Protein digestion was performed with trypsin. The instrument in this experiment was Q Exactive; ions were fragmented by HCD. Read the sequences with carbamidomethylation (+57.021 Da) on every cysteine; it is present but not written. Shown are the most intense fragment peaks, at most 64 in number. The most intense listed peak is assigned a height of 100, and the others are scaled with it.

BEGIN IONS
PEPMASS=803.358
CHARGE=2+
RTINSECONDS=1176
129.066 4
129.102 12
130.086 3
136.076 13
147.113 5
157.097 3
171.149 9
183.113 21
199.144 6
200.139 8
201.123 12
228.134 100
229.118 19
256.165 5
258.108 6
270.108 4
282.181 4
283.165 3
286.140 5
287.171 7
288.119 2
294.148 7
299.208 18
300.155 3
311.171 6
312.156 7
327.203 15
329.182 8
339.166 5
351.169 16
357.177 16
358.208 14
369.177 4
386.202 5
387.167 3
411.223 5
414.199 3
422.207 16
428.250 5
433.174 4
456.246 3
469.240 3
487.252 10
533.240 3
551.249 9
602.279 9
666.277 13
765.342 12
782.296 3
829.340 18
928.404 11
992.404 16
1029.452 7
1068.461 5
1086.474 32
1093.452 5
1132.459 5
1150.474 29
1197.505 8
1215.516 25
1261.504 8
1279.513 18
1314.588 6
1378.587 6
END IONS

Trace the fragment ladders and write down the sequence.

Neutral precursor mass: 1604.701 Da, from m/z 803.358 at charge 2+.

Starting from water plus a proton (19.018), the y series reads from the C-terminus:
y1 147.113: +128.095 = K
y2 294.148: +147.035 = M(+15.99)
y3 351.169: +57.021 = G
y4 422.207: +71.038 = A
y5 551.249: +129.042 = E
y6 666.277: +115.028 = D
y7 829.340: +163.063 = Y
y8 992.404: +163.064 = Y
y9 1093.452: +101.048 = T
y10 1150.474: +57.022 = G
y11 1279.513: +129.039 = E
y12 1378.587: +99.074 = V
How far from the last y ion to MH+? 227.12 = a gap that could be A + R, or L/I + N, or Q + V

The b series is read from the N-terminus and starts from a proton (1.007):
b? 129.066: +128.059 = a gap that could be Q, or A + G
b? 228.134: +99.068 = V
b? 327.203: +99.069 = V
b? 456.246: +129.043 = E

From these steps alone: (128.059 Da)VVEGTYYDEAGM[Oxidation]K.

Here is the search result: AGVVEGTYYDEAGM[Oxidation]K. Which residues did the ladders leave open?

128.059: AG, 128.059 by calculation
Peptide mass: 1604.703 Da (calculated).

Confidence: 99%
Peak identities: 228.134 b3, 1086.474 y10-64, 1150.474 y10, 1215.516 y11-64, 229.118 int(VE), 299.208 a4, 829.340 y7, 1279.513 y11, 422.207 y4, 351.169 y3, 992.404 y8, 327.203 b4, 358.208 y4-64, 136.076 imm(Y), 666.277 y6, 765.342 y7-64, 201.123 int(VE-28), 129.102 y1-18, 928.404 y8-64, 487.252 y5-64, 171.149 int(VV-28), 551.249 y5, 602.279 y6-64, 1261.504 y11-18, 200.139 a3, 287.171 y3-64, 294.148 y2, 1029.452 y9-64, 1378.587 y12, 1314.588 y12-64, 199.144 int(VV), 258.108 int(EAG), 1093.452 y9, 1132.459 y10-18, 147.113 y1, 256.165 int(GVV), 428.250 a5, 286.140 int(VEG), 129.066 b2, 270.108 int(EGT-18), 456.246 b5, 130.086 y1-17, 533.240 y5-18, 157.097 int(GV), 288.119 int(EGT)